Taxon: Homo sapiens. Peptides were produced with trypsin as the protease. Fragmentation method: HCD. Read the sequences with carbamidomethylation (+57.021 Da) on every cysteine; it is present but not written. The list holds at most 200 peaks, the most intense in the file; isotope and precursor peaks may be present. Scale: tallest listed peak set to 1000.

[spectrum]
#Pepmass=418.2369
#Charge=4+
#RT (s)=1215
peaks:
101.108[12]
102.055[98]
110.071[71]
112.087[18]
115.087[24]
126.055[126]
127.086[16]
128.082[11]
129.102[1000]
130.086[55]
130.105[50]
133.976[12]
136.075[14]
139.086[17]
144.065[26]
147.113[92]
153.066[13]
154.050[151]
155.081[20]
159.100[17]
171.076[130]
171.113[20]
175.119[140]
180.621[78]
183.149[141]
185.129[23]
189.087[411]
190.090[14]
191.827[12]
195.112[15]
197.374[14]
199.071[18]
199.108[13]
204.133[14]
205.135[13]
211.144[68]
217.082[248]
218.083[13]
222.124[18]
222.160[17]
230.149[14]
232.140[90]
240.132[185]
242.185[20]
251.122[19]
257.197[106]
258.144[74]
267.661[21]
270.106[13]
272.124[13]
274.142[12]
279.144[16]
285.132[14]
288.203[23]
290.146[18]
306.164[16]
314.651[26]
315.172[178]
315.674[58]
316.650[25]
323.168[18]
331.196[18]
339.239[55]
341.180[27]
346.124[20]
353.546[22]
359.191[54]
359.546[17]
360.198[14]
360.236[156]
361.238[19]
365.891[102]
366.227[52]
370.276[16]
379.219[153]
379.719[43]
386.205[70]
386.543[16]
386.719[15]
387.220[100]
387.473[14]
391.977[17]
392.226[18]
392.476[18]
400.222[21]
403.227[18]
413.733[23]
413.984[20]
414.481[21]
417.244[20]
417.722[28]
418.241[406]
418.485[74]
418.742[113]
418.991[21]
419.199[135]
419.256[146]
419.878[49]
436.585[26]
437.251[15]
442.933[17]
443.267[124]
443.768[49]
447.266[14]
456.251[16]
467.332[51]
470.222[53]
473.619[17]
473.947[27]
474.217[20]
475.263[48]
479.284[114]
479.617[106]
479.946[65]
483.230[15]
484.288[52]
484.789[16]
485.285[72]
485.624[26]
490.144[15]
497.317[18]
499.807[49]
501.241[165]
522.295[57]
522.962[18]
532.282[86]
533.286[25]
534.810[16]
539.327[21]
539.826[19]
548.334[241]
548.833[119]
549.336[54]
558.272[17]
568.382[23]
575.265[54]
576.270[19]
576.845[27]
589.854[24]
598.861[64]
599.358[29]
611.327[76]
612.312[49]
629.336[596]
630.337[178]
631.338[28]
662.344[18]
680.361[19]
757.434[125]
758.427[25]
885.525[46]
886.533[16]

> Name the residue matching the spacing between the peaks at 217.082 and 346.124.
The gap amounts to 129.042; the matching residue is glutamate (E) at residue mass 129.043.

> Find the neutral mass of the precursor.
The expression (m/z − 1.00728) × 4 evaluates to 1668.918 Da.

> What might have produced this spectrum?
- SEEKTPIKKPGDGRK (prob. 99%)

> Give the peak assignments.
| m/z | ion |
|---|---|
| 101.11 | imm K |
| 102.06 | imm E |
| 112.09 | imm R-NH3 |
| 127.09 | internal-PG-CO |
| 129.10 | y1-H2O |
| 130.09 | y1-NH3 |
| 130.11 | y1-H2O+i |
| 147.11 | y1 |
| 155.08 | internal-PG |
| 171.11 | internal-TP-CO |
| 180.62 | y3(2+) |
| 183.15 | internal-PI-CO |
| 189.09 | a2 |
| 190.09 | a2+i |
| 199.07 | b2-H2O |
| 199.11 | internal-TP |
| 211.14 | internal-PI |
| 217.08 | b2 |
| 218.08 | b2+i |
| 230.15 | internal-KT |
| 240.13 | internal-EK-H2O |
| 242.19 | internal-IK |
| 257.20 | internal-KK |
| 258.14 | internal-EK |
| 270.11 | internal-PGD |
| 306.16 | y6-H2O(2+) |
| 315.17 | y6(2+) |
| 315.67 | y6(2+)+i |
| 339.24 | internal-PIK |
| 341.18 | internal-EKT-H2O |
| 346.12 | b3 |
| 359.19 | internal-EKT |
| 360.20 | internal-EKT+i |
| 360.24 | y3 |
| 361.24 | y3+i |
| 365.89 | y10(3+) |
| 366.23 | y10(3+)+i |
| 379.22 | y7(2+) |
| 379.72 | y7(2+)+i |
| 413.73 | parent-H2O(4+) |
| 413.98 | parent-NH3(4+) |
| 443.27 | y8(2+) |
| 443.77 | y8(2+)+i |
| 467.33 | internal-PIKK |
| 474.22 | b4 |
| 475.26 | y4 |
| 483.23 | internal-PGDGR |
| 485.29 | y13(3+) |
| 485.62 | y13(3+)+i |
| 499.81 | y9(2+) |
| 532.28 | y5 |
| 533.29 | y5+i |
| 539.33 | y10-H2O(2+) |
| 539.83 | y10-H2O(2+)+i |
| 548.33 | y10(2+) |
| 548.83 | y10(2+)+i |
| 549.34 | y10(2+)+2i |
| 575.27 | b5 |
| 576.27 | b5+i |
| 589.85 | y11-H2O(2+) |
| 598.86 | y11(2+) |
| 599.36 | y11(2+)+i |
| 611.33 | y6-H2O |
| 612.31 | y6-NH3 |
| 629.34 | y6 |
| 630.34 | y6+i |
| 631.34 | y6+2i |
| 757.43 | y7 |
| 885.53 | y8 |
| 886.53 | y8+i |